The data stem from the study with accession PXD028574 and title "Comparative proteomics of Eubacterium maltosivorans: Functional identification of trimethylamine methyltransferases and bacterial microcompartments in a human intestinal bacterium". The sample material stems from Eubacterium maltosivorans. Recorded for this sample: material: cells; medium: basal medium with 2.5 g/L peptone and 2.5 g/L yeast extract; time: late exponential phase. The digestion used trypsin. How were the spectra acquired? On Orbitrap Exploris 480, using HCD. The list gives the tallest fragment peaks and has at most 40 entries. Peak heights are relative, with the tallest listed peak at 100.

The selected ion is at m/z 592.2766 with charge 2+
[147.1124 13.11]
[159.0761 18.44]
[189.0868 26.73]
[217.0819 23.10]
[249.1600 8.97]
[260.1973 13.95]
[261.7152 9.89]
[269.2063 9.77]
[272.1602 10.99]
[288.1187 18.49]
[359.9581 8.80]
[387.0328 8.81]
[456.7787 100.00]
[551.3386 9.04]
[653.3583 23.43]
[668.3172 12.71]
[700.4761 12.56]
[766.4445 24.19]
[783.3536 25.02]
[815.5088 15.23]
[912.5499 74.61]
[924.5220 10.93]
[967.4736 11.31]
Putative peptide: SEALDSGDYVK - 0.99
Mods: none
Precursor mass error: -1.5 ppm
Backbone bonds with an ion: 5 of 10
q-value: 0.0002
Taxon: Eubacterium maltosivorans
Order taken from the database: S1-E2, S6-V10
Fragment matches:
147.1124: y1
189.0868: a2
217.0819: b2
288.1187: b3
668.3172: y6
783.3536: y7
967.4736: y9